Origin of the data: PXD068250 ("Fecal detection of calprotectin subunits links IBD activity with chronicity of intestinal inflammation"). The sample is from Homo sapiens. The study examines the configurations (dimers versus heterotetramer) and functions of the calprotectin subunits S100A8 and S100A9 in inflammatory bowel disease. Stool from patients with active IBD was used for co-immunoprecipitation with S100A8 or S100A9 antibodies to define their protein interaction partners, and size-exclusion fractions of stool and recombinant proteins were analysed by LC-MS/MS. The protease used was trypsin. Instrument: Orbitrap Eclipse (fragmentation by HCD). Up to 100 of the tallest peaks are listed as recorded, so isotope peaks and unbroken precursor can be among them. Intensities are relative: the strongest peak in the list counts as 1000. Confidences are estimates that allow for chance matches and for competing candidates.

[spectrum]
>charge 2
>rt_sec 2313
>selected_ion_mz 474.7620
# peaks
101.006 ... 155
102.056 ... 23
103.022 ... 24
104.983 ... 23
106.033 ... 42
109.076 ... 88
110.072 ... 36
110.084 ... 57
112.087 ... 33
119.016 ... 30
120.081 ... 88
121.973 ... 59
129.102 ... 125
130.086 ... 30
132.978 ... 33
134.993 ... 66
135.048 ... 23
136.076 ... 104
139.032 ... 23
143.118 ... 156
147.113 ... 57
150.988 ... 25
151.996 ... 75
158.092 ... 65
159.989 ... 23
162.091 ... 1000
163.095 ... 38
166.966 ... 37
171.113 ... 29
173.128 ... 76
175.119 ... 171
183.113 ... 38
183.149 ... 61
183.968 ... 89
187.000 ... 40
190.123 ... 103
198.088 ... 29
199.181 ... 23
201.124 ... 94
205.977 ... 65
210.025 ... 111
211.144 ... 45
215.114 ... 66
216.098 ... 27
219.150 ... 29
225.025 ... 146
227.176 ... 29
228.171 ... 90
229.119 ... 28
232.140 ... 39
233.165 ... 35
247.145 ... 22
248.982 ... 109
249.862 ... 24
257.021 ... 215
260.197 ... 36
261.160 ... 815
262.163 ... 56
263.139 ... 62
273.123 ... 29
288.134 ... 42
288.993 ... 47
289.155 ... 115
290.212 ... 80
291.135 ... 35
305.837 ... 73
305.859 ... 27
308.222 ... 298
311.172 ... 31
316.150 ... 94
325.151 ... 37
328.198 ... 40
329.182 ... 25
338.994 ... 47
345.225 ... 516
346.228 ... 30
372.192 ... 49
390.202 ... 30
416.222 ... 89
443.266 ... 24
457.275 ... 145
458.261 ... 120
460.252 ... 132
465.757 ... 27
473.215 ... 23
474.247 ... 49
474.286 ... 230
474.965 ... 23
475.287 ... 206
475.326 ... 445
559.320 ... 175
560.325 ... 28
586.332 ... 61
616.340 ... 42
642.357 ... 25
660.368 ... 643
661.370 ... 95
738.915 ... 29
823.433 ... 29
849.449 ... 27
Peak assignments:
| m/z | ion |
|---|---|
| 175.12 | y1 +R |
| 232.14 | y2 +G |
| 345.23 | y3 +L |
| 460.25 | y4 +D |
| 559.32 | y5 +V |
| 660.37 | y6 +T |
| 823.43 | y7 +Y |
| 289.16 | b2 +[+26.0157]-VY |
| 390.20 | b3 +T |
| 158.09 | y1-NH3 |
| 215.11 | y2-NH3 |
| 328.20 | y3-NH3 |
| 642.36 | y6-H2O |
| 372.19 | b3-H2O |
| 261.16 | a2 |
| 465.76 | precursor-H2O^2 |
| 316.15 | int TVD |
| 112.09 | immonium R-NH3 |
| 136.08 | immonium Y |
| 262.16 | a2 isotope |
| 346.23 | y3 isotope |
| 560.33 | y5 isotope |
| 661.37 | y6 isotope |
Matches:
1. [+26.0157]-VYTVDLGR | fairly high
Mods: an acetaldehyde adduct on the N-terminus | Calculated monoisotopic mass: 947.5076 Da | Share of listed intensity explained: 35% | Cleavages seen: 7 of 7 | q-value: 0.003 | Measured neutral mass: 947.509 Da | Residues the ladder does not order: none